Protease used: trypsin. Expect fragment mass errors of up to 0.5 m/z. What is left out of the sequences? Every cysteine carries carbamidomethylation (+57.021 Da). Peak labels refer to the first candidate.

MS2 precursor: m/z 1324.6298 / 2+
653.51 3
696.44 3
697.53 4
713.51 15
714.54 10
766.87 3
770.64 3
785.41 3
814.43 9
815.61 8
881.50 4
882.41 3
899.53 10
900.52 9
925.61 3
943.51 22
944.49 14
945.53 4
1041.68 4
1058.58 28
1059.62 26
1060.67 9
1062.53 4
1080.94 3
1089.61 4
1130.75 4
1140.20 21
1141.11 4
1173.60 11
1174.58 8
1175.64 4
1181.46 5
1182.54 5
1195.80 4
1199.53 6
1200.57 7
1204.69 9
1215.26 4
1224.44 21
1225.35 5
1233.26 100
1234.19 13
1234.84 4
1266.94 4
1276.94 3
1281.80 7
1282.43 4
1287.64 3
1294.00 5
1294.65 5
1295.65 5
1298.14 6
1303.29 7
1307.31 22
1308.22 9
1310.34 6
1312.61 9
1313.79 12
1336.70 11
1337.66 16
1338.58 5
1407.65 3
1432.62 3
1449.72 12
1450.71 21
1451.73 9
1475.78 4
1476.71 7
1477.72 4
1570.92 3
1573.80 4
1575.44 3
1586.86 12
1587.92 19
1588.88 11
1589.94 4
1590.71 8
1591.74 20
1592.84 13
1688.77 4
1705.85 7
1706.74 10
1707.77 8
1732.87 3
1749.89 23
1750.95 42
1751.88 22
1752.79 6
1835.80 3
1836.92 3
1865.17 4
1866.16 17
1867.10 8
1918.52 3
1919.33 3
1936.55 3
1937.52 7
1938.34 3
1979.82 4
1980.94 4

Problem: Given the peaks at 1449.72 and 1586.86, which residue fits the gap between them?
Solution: The spacing comes out at 137.14. That corresponds to histidine (H), residue mass 137.06.

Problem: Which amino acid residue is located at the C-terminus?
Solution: Arginine [R].

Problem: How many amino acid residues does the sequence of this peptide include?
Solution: Length: 23 residues.

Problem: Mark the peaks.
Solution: [(713.51, "y6"), (814.43, "y7"), (943.51, "y8"), (1058.58, "y9"), (1173.60, "y10"), (1336.70, "y11"), (1449.72, "y12"), (1586.86, "y13"), (1749.89, "y14"), (899.53, "b9"), (1062.53, "b10"), (1199.53, "b11"), (1312.61, "b12"), (1475.78, "b13"), (1590.71, "b14"), (1705.85, "b15"), (696.44, "y6-NH3"), (925.61, "y8-H2O"), (1732.87, "y14-NH3"), (881.50, "b9-H2O"), (1181.46, "b11-H2O"), (1294.65, "b12-H2O"), (1295.65, "b12-NH3"), (1573.80, "b14-NH3"), (1688.77, "b15-NH3"), (944.49, "y8 isotope"), (1174.58, "y10 isotope")]

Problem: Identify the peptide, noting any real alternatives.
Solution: SPGETQALDYHLYDDETPLSQLR
Assignment confidence: 0.99